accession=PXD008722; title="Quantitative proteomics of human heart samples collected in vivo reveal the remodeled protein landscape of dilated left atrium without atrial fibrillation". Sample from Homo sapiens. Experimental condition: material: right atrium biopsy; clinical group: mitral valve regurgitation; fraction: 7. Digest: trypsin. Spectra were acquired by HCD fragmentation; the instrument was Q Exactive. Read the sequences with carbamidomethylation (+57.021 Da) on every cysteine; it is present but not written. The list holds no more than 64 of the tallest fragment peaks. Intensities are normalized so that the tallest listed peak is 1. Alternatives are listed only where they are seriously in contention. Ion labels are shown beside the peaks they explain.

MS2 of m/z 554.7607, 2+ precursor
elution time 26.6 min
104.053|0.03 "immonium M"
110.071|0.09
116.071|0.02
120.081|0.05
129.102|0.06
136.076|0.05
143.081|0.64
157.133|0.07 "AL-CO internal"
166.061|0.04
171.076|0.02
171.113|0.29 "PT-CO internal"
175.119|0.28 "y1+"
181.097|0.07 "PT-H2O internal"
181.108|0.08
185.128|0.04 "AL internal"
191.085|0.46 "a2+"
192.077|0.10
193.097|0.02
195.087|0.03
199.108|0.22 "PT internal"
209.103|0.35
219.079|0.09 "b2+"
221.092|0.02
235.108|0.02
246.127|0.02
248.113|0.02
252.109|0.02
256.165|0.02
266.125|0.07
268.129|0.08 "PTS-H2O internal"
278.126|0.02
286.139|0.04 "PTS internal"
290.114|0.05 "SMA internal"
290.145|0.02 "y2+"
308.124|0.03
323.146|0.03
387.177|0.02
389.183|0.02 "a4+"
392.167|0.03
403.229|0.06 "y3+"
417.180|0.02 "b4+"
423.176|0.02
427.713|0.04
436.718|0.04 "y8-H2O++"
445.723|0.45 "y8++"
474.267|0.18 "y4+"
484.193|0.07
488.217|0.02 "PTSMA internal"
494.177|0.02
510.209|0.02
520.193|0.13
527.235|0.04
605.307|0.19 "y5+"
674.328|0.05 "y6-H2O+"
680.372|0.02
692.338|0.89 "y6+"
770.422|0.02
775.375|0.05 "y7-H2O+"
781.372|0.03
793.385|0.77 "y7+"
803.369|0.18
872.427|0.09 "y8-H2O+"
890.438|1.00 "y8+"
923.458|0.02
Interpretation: SMPTSMALDR
Posterior probability: 99%
Molecular formula: C44H77N13O16S2
Mass error: +1.4 ppm
From protein: Phosphoglucomutase-like protein 5 (PGM5, Q15124)
Residues: 339-348
Neutral mass: 1107.507 Da
Order taken from the database: S1-M2